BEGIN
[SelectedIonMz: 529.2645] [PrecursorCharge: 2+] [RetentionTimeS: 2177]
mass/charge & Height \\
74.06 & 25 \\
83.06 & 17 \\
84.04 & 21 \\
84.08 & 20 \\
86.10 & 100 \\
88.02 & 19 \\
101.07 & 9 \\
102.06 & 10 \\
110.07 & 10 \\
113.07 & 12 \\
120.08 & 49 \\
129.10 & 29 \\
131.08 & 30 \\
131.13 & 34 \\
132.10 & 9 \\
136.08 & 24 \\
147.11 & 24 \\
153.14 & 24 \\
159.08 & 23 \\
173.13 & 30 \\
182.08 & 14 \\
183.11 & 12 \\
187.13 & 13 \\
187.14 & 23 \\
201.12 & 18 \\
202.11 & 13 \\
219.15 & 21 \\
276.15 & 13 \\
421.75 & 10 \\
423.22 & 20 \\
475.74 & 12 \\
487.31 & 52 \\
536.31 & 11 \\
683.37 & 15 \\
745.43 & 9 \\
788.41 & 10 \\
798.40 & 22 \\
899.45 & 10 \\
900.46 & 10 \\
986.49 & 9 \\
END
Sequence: ASTDFLFEK
Reliability: 99%
Error: +1.6 ppm
Intensity explained: 52%
Cleavages seen: 8 of 8
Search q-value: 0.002
Protein match: Bifunctional heparan sulfate N-deacetylase/N-sulfotransferase 2 (NDST2, P52849)
Stretches of unproven order: none
Explained peaks: 74.06: imm. T | 84.04: imm. E-H2O | 84.08: imm. K-NH3 | 86.10: imm. L/I | 102.06: imm. E | 120.08: imm. F | 129.10: y1-H2O+ | 131.08: a2+ | 147.11: y1+ | 159.08: b2+ | 276.15: y2+ | 423.22: y3+ | 536.31: y4+ | 683.37: y5+ | 798.40: y6+ | 899.45: y7+ | 986.49: y8+

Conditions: Organism of origin: Homo sapiens. Sample details: material: kidney tumour tissue; clinical group: renal cell carcinoma; extract: HLA class I immunopeptides (W6/32 immunoprecipitation); fraction: 4. The samples were not digested with a protease. Instrument of acquisition: Q Exactive HF.